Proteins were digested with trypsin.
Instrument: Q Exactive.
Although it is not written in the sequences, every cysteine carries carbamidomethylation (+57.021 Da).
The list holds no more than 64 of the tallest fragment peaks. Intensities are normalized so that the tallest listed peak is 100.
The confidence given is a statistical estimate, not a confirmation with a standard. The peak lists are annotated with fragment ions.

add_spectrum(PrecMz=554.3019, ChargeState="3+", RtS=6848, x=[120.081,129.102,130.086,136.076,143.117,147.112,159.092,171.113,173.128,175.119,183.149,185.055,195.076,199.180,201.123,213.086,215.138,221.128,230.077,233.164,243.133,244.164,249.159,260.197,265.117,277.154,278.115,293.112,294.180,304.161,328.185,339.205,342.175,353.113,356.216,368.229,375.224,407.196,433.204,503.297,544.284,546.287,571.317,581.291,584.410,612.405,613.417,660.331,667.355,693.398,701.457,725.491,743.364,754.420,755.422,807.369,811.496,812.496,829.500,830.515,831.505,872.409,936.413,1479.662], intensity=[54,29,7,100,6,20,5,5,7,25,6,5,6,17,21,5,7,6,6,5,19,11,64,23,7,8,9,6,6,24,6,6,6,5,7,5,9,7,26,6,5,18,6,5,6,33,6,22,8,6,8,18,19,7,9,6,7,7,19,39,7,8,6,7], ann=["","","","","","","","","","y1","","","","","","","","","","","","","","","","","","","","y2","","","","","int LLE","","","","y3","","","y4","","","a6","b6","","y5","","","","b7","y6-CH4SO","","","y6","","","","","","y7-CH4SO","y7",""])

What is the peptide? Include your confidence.
KGILSLLEM(ox)NLEER (confidence 99%)

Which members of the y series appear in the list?
y1, y2, y3, y4, y5, y6 and y7.